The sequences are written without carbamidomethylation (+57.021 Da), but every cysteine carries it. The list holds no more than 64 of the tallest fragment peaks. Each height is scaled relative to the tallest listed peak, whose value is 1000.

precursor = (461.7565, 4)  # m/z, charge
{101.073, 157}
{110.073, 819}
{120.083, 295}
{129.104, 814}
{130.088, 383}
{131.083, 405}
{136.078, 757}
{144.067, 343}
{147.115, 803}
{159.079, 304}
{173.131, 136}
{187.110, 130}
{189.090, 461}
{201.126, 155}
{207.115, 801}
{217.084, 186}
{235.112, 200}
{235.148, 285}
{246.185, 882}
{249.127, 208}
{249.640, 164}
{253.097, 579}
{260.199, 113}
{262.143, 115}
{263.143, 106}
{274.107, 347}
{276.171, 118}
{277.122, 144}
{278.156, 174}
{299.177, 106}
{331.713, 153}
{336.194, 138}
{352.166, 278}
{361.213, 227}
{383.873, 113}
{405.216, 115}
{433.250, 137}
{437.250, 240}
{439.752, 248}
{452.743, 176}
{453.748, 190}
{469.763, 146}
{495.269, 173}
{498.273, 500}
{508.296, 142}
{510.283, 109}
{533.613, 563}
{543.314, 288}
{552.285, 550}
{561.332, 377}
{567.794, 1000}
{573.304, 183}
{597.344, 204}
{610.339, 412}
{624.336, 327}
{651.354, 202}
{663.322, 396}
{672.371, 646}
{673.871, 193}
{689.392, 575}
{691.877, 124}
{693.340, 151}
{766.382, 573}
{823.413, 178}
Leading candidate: DTSLRVPHGGGGIVHDVK
Estimated probability: 0.99
Competing matches: -
Modifications: none; Molecular formula: C79H130N26O25; Calculated monoisotopic mass: 1842.9700 Da; Error: +14.5 ppm; Cleavages seen: 10 of 17; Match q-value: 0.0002; Protein match: DNA-directed RNA polymerase subunit beta (rpoB, A0AAW9JRT0); Position in protein: 873-890
Ions assigned:
y1	147.12
y2	246.19
y3	361.21
y4	498.27
y4^2	249.64
y5	597.34
y5^2	299.18
y10^2	469.76
y16^3	543.31
b2	217.08
b5	573.30
b6	672.37
b8^2	453.75
b12^2	567.79
b13^2	624.34
b14^2	673.87
b15^3	495.27
b16^3	533.61
y1-H2O	129.10
y1-NH3	130.09
a2	189.09
int(SL-CO)	173.13
int(SL)	201.13
int(HD)	253.10
int(VHD)	352.17
immonium H	110.07

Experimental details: The sample: material: bacterial cells; medium: meat simulation medium; time: exponential growth phase. Proteolysis was carried out with trypsin. The peptide ions were fragmented by HCD; the mass spectrometer was Q Exactive HF-X.